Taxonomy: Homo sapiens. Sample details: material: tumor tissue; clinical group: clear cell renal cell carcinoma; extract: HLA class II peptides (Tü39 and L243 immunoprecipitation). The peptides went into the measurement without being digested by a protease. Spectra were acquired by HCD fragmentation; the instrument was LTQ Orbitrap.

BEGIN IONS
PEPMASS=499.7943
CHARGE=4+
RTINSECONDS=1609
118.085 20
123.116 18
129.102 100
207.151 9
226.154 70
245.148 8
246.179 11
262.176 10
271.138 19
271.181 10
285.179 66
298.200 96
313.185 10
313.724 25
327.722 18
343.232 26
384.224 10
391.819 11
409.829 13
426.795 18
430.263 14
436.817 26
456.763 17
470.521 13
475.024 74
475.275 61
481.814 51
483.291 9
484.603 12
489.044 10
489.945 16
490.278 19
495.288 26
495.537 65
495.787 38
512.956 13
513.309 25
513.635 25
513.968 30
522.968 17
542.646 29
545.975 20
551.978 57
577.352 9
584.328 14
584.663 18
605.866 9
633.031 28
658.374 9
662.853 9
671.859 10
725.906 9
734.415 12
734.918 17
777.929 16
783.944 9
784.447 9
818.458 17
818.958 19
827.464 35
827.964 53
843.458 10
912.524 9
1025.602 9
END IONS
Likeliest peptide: RKKQIEELKGQEVSPKV 99%
Modifications: none; Theoretical neutral mass: 1995.1477 Da; Precursor error: +0.2 ppm; Intensity explained: 44%; Bond coverage: 13 of 16; Species: Homo sapiens; Observed mass: 1995.148 Da; Order taken from the database: R1-K3
Ions assigned:
- 118.085: y1
- 207.151: b3^2+
- 246.179: y2
- 262.176: b4-H2O^2+
- 271.181: b4^2+
- 313.185: SPK internal
- 327.722: b5^2+
- 343.232: y3
- 430.263: y4
- 456.763: b7^2+
- 489.945: b12^3+
- 490.278: b12^3+ iso1
- 495.288: parent-H2O^4+
- 495.537: parent-NH3^4+
- 495.787: parent-NH3^4+ iso1
- 513.309: b8^2+
- 522.968: b13^3+
- 551.978: b14^3+
- 577.352: b9^2+
- 584.328: b15^3+
- 584.663: b15^3+ iso1
- 605.866: b10^2+
- 658.374: y6
- 662.853: y12-H2O^2+
- 671.859: y12^2+
- 725.906: b12-NH3^2+
- 734.415: b12^2+
- 734.918: b12^2+ iso1
- 783.944: b13^2+
- 784.447: b13^2+ iso1
- 818.458: b14-H2O^2+
- 818.958: b14-NH3^2+
- 827.464: b14^2+
- 827.964: b14^2+ iso1
- 843.458: y8
- 912.524: b7
- 1025.602: b8